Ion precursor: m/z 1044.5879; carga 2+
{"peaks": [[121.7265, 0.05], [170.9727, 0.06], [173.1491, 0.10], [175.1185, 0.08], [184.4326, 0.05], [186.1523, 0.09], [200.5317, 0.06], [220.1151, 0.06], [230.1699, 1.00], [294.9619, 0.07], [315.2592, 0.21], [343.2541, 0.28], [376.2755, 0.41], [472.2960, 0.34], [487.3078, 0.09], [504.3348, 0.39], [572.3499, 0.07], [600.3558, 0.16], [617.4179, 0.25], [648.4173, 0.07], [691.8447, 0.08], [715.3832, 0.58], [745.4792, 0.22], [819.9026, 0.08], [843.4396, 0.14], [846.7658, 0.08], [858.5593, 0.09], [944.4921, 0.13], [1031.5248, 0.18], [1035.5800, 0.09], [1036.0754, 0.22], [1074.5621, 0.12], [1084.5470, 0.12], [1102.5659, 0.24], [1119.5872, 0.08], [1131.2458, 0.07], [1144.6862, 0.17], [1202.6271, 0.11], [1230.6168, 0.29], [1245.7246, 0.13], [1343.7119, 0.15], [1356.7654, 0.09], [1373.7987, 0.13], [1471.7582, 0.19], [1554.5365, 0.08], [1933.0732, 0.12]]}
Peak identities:
cleaved tag 230.17
a1 315.26
b1 343.25
y1 376.28
b2 472.30
y2-NH3 487.31
y2 504.33
b3 600.36
y3 617.42
b4 715.38
y4 745.48
b5 843.44
y5 858.56
b6 944.49
b7 1031.52
precursor-H2O²⁺ 1035.58
precursor-NH3²⁺ 1036.08
a8 1074.56
b8-H2O 1084.55
b8 1102.57
y8 1144.69
a9 1202.63
b9 1230.62
y9 1245.72
b10 1343.71
y10-NH3 1356.77
y10 1373.80
b11 1471.76
Peptide candidates:
1. (+229.16)-LEQDQTSAQLQLQK(+229.16) | 99%
Mods: a TMT 6/10/11-plex tag on the N-terminus and a TMT 6/10/11-plex tag on K14; Mass error: -0.8 ppm; Cleavages seen: 13 of 13; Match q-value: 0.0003; Organism: Canis lupus; Neutral mass: 2087.161 Da; Order taken from the database: none

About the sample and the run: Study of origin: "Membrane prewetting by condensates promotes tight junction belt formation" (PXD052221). Sample origin: Canis lupus familiaris. Sample conditions: strain: MDCK-II. Protein digestion was performed with trypsin. Mass spectrometer: Orbitrap Fusion Lumos.